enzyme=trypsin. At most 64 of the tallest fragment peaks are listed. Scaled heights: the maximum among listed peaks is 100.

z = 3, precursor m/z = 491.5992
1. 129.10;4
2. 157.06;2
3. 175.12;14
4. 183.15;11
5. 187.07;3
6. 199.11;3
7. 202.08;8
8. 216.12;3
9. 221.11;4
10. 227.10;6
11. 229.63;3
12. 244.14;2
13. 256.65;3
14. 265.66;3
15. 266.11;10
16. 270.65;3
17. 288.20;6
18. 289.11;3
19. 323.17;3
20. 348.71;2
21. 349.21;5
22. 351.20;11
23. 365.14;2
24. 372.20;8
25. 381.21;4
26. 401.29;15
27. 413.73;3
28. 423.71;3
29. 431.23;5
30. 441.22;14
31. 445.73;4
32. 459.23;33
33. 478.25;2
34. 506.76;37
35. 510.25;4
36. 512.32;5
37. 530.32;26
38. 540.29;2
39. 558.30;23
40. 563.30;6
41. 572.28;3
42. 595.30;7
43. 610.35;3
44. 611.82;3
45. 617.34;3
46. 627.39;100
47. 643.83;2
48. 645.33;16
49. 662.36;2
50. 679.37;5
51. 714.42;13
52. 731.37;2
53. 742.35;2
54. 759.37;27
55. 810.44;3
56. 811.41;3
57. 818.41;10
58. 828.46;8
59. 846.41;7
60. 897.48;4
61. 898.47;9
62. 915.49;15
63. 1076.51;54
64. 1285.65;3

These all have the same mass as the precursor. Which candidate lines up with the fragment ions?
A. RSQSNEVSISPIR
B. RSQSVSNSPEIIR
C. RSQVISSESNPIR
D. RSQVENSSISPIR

Option B.

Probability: 0.99
Fragment annotation:
175.12	y1
288.20	y2
401.29	y3
627.39	y5
714.42	y6
828.46	y7
915.49	y8
244.14	b2
372.20	b3
459.23	b4
558.30	b5
645.33	b6
323.17	b6++
759.37	b7
846.41	b8
423.71	b8++
512.32	y4-H2O
610.35	y5-NH3
348.71	y6-H2O++
897.48	y8-H2O
898.47	y8-NH3
441.22	b4-H2O
221.11	b4-H2O++
540.29	b5-H2O
270.65	b5-H2O++
742.35	b7-NH3
431.23	a4
617.34	a6
818.41	a8
199.11	PE-CO internal
202.08	SN internal
227.10	PE internal
289.11	SNS internal